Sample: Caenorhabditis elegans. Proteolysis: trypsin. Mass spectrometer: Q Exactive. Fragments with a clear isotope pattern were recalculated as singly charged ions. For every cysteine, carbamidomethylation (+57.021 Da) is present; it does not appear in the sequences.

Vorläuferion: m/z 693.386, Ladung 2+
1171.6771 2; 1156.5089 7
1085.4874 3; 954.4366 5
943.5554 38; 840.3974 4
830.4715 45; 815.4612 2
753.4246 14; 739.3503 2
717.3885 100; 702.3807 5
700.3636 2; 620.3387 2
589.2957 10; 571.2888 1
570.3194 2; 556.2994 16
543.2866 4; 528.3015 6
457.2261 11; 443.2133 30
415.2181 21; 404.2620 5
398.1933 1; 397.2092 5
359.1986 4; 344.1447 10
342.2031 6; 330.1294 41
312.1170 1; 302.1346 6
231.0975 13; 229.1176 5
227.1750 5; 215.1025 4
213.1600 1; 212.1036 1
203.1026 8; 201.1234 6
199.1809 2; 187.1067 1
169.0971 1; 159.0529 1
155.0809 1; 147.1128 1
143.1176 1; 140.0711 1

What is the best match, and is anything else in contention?
VDDIIIPSETRK, probability 99%

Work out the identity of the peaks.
{"y6": 717.3885, "y7": 830.4715, "b3": 330.1294, "y8": 943.5554, "b4": 443.2133, "a4": 415.2181, "b5": 556.2994, "ET internal": 231.0975, "DDII internal": 457.2261, "DDI internal": 344.1447, "ET-28 internal": 203.1026, "DII internal": 342.2031, "DI-28 internal": 201.1234, "a5": 528.3015, "a3": 302.1346, "y3": 404.2620, "DI internal": 229.1176, "II internal": 227.1750, "y6^2": 359.1986, "b2": 215.1025, "y6-17": 700.3636, "y5": 620.3387, "y10": 1171.6771, "II-28 internal": 199.1809, "b3-18": 312.1170, "a2": 187.1067, "y1": 147.1128}

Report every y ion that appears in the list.
y1, y3, y5, y6, y7, y8 and y10.

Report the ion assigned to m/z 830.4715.
Identity of m/z 830.4715: y7 - the last 7 residues (IPSETRK), charge 1+.